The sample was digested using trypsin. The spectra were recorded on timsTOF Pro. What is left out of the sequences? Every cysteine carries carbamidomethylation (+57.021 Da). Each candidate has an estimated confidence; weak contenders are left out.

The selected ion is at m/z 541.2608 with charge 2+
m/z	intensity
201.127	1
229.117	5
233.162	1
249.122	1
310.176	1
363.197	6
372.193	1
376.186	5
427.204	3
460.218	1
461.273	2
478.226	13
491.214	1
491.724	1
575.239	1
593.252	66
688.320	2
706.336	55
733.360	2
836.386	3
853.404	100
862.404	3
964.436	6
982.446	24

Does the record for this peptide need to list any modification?
No, none.

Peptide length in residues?
9 residues in total.

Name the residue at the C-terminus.
Arginine (R)

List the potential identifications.
VEFLDDTSR [high]

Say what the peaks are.
229.117 -> b2, 363.197 -> y3, 376.186 -> b3, 427.204 -> y7++, 460.218 -> y4-H2O, 478.226 -> y4, 491.214 -> int(FLDD), 491.724 -> y8++, 575.239 -> y5-H2O, 593.252 -> y5, 688.320 -> y6-H2O, 706.336 -> y6, 836.386 -> y7-NH3, 853.404 -> y7, 964.436 -> y8-H2O, 982.446 -> y8

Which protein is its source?
40S ribosomal protein S28 (BOH78_2166, A0A1V2LNH2, Pichia kudriavzevii), residues 33 to 41 (not unique: other genes encoding it, 2).

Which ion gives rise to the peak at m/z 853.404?
Assignment for m/z 853.404: y7, i.e. the last 7 residues (FLDDTSR), charge 1+.

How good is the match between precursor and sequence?
Error -1.6 ppm vs. calculated m/z 541.2617.

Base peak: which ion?
Peak m/z 853.404 -> y7: the last 7 residues (FLDDTSR), charge 1+.